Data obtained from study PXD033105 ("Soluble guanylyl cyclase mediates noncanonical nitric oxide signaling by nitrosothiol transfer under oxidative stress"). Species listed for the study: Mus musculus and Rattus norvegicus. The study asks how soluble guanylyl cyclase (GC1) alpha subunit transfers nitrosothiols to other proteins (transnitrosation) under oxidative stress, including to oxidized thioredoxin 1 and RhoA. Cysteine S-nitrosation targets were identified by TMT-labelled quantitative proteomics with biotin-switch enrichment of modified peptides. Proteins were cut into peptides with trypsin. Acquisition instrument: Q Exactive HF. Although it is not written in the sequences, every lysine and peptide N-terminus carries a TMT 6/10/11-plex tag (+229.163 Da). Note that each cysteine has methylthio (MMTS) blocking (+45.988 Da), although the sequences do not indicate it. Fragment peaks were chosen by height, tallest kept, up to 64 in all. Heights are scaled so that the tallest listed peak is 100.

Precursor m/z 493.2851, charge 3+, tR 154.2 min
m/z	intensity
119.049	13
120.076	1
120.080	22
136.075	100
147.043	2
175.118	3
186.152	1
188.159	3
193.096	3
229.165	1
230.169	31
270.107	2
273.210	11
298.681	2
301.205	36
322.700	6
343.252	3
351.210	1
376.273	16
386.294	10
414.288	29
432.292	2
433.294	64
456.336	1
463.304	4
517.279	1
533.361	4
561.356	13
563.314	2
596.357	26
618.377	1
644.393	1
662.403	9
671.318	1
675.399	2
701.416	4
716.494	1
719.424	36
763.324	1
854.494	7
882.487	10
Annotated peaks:
mz,ion
376.273,y1
433.294,y2
596.357,y3
298.681,y3++
301.205,b1
414.288,b2
561.356,b3
662.403,b4
719.424,b5
882.487,b6
644.393,b4-H2O
701.416,b5-H2O
273.210,a1
386.294,a2
533.361,a3
854.494,a6
120.080,imm. F
136.075,imm. Y
230.169,whole tag
Match: AIFTGYYGK
Reliability: 99%
Calculated mass: 1476.8382 Da
Precursor error: -3.2 ppm
Intensity explained: 89%
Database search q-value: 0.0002
Order not fixed by the main ion series: none